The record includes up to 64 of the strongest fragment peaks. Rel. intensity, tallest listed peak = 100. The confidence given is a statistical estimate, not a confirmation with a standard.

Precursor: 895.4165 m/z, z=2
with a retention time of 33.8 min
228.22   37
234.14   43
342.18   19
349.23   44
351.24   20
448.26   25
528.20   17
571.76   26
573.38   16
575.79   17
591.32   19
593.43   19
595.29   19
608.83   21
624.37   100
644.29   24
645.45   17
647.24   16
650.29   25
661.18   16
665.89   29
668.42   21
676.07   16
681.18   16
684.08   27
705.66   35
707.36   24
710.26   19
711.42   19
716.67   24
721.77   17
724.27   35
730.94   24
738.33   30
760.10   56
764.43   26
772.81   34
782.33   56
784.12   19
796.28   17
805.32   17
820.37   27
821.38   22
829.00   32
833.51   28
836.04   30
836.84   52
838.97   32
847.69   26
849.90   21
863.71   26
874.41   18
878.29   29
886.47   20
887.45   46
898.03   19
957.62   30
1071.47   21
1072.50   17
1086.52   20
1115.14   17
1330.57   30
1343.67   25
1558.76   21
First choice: INMTC[Carbamidomethyl]VNHDTGVVDSK, probability 0.99
PTMs: carbamidomethylation on C5
Molecular formula: C72H120N22O27S2
Calculated mass: 1788.8135 Da
Precursor error: +2.8 ppm
Intensity explained: 31%
Backbone bonds with an ion: 11 of 15
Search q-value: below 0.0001
Explained peaks: 782.33 -> y14(2+) | 349.23 -> y3 | 234.14 -> y2 | 228.22 -> b2 | 705.66 -> y7 | 838.97 -> y15(2+) | 957.62 -> y9 | 1330.57 -> y12 | 665.89 -> y12(2+) | 833.51 -> b7 | 820.37 -> y8 | 448.26 -> y4 | 716.67 -> y13(2+) | 1071.47 -> y10 | 886.47 -> parent-18(2+) | 342.18 -> b3-17 | 805.32 -> a7 | 1072.50 -> y10 M+1

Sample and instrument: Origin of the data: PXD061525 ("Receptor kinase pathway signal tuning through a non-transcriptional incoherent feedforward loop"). Source species: Arabidopsis thaliana. Sample details: treatment: CLE45 peptide; material: roots; dose: 20 nM; time: 3 h treatment; extract: anti-GFP immunoprecipitate, gel lane 15-250 kDa. Proteolytic enzyme: trypsin. The mass spectrometer was Orbitrap Fusion. Expect fragment mass errors of up to 0.5 m/z.